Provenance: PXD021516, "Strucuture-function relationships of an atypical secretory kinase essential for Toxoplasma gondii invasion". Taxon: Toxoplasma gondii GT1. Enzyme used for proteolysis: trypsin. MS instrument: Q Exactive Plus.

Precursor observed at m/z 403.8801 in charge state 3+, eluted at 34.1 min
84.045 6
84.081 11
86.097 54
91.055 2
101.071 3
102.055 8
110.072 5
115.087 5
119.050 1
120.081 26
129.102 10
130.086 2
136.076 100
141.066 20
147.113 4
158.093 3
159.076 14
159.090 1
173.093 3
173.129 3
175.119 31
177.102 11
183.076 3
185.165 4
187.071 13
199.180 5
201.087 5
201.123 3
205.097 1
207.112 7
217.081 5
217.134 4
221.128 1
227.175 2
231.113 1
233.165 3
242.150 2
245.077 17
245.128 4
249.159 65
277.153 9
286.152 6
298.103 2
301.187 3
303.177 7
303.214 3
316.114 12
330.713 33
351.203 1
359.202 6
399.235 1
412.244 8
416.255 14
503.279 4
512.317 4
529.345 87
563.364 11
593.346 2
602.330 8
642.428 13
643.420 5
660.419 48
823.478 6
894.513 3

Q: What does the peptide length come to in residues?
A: It contains 10 residues.

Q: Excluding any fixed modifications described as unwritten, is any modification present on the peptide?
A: None.

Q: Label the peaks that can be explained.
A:
  175.119 y1 +R
  303.214 y2 +K
  563.364 y4 +FL
  660.419 y5 +P
  330.713 y5++
  823.478 y6 +Y
  412.244 y6++
  894.513 y7 +A
  187.071 b2 +AD
  316.114 b3 +E
  158.093 y1-NH3
  503.279 y8-H2O++
  298.103 b3-H2O
  159.076 a2
  173.093 int(EA-CO)
  183.076 int(EA-H2O)
  201.087 int(EA)
  217.081 int(DE-CO)
  217.134 int(PF-CO)
  245.077 int(DE)
  245.128 int(PF)
  84.045 E-H2O immonium
  84.081 K-NH3 immonium
  86.097 L/I immonium
  102.055 E immonium
  120.081 F immonium
  136.076 Y immonium

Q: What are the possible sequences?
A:
- ADEAYPFLKR	99%

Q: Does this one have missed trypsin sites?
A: The count is 1, after K9.

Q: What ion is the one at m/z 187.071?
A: It is b2 at m/z 187.071: the first 2 residues (AD), charge 1+.